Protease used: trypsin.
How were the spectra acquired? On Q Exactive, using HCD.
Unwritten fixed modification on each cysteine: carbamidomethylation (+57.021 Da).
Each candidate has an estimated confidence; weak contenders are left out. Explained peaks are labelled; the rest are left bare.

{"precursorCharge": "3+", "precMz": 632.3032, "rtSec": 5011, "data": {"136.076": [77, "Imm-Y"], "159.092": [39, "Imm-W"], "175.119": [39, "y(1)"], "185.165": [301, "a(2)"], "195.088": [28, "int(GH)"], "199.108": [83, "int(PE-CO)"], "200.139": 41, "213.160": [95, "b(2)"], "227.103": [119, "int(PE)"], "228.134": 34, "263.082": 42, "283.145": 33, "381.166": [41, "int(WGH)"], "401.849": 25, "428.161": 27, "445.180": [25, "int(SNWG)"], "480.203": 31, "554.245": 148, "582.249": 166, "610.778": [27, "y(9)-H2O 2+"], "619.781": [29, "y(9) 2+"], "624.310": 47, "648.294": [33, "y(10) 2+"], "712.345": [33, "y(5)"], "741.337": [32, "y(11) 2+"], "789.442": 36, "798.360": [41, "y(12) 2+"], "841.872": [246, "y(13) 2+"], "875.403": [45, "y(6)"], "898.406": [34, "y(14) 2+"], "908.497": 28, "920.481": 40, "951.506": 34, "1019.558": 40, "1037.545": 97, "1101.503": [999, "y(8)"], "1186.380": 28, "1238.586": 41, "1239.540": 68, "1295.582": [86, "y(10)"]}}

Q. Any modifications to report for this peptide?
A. No, none.

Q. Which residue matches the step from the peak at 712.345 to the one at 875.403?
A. The interval measures 163.058 and matches tyrosine (Y), residue mass 163.063.

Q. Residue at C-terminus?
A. Arginine, symbol R.

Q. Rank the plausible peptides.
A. {"VLSNWGHPEYTCLYR": "99%"}

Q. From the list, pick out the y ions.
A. y1, y5, y6, y8, y9, y10, y11, y12, y13 and y14.

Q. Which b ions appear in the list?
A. b2.

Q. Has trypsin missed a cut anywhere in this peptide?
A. Zero.

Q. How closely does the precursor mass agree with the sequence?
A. The calculated m/z is 632.3017, so the error is +2.4 ppm.